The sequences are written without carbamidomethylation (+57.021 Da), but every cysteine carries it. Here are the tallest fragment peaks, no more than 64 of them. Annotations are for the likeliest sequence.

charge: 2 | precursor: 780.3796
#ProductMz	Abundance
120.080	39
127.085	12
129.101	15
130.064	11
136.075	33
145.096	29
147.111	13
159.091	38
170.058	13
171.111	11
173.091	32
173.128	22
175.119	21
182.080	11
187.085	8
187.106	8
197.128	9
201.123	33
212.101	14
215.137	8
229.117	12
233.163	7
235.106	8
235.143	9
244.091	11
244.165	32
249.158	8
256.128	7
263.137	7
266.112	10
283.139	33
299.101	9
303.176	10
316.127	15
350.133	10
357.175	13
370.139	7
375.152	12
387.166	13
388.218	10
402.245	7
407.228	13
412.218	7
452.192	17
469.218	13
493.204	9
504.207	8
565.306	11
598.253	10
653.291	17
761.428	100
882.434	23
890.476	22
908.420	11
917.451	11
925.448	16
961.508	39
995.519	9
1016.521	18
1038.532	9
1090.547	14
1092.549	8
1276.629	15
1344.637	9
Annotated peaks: y1 at 147.111, y2 at 244.165, y3 at 407.228, y5 at 653.291, y7 at 925.448, y8 at 1038.532, b2 at 173.091, b4 at 375.152, y1-H2O at 129.101, y7-NH3 at 908.420, b5-H2O at 504.207, a2 at 145.096, int(SDF) at 350.133, imm(F) at 120.080, imm(Y) at 136.075
Match: TASDFITK[+43.0058]MDYPK - probable
Chemical formula: C69H106N16O23S | Calculated mass: 1558.7337 Da | Precursor error: +7.0 ppm | Cleavages seen: 8 of 12 | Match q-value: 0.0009 | Protein match: Gelsolin (GSN, P06396) | Protein positions: 361-373 | Species: Homo sapiens | Measured neutral mass: 1558.745 Da

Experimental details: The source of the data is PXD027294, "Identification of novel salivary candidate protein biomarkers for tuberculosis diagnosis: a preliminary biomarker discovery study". The sample was taken from Homo sapiens. Recorded for this sample: material: saliva. The peptides come from proteins digested with trypsin. Precursors were fragmented using HCD; instrument: Q Exactive.